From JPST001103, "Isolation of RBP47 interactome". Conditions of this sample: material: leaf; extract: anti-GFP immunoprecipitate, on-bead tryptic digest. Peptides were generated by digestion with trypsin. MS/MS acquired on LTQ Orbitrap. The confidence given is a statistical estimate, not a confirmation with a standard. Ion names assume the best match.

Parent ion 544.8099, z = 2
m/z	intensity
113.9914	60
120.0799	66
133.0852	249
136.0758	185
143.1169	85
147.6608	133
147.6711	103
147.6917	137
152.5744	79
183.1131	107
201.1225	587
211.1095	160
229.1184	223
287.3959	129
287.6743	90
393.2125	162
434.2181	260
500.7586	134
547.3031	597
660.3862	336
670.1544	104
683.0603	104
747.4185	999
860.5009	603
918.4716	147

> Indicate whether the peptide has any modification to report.
No, none to report.

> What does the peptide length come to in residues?
9 residues.

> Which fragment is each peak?
y(3) at 434.22 | y(4) at 547.30 | y(5) at 660.39 | y(6) at 747.42 | y(7) at 860.50 | b(2) at 229.12 | b(2)-H2O at 211.11 | a(2) at 201.12

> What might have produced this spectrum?
EVISILMQR, confident

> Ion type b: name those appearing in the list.
b2.

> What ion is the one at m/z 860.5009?
You are looking at y(7) at m/z 860.5009, which corresponds to the last 7 residues (ISILMQR), charge 1+.

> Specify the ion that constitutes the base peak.
Identity of m/z 747.4185: y(6) - the last 6 residues (SILMQR), charge 1+.

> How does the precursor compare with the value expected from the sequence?
Theoretical m/z 544.8103; mass error -0.7 ppm.